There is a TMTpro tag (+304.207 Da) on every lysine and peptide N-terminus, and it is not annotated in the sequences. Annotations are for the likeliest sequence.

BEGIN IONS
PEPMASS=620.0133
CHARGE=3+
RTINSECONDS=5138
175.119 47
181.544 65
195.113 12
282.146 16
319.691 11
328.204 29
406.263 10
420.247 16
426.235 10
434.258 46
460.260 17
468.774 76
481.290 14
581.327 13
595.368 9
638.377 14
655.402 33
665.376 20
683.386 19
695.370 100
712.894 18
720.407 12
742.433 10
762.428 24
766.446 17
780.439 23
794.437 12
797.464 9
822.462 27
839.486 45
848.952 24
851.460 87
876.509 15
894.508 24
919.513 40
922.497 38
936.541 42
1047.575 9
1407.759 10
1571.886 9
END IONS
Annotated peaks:
* 175.12 = y1 +R
* 655.40 = y6
* 328.20 = y6++
* 742.43 = y7 +S
* 839.49 = y8 +P
* 420.25 = y8++
* 936.54 = y9 +P
* 468.77 = y9++
* 712.89 = y15++
* 434.26 = b1 +E
* 581.33 = b2 +F
* 695.37 = b4 +GG
* 794.44 = b5 +V
* 851.46 = b6 +G
* 922.50 = b7 +A
* 638.38 = y6-NH3
* 319.69 = y6-NH3++
* 822.46 = y8-NH3
* 919.51 = y9-NH3
* 460.26 = y9-NH3++
* 1047.58 = y11-NH3
* 1407.76 = y15-NH3
* 406.26 = a1
* 766.45 = a5
* 894.51 = a7
* 195.11 = PP internal
* 282.15 = PPS internal
* 481.29 = PGVAR internal
Ranked matches:
#1 EFGGVGAPPSPGVARR, 99%
Molecular formula: C76[13C]7H133N23[15N]2O23; Error: -0.1 ppm; Intensity explained: 78%; Backbone bonds with an ion: 10 of 15; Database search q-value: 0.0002; Protein match: Synaptojanin-1 (Synj1, Q8CHC4); Species: Mus musculus; Precursor neutral mass: 1857.018 Da; Residues the ladder does not order: P11-R15

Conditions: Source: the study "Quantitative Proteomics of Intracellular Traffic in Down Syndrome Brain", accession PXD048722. Derived from Mus musculus. The sample: strain: Ts65Dn x B6C3F1 offspring; material: cerebral cortex synaptic fraction; extract: Triton-insoluble synaptic fraction. The protein sample was treated with trypsin for digestion. Acquisition instrument: Orbitrap Fusion.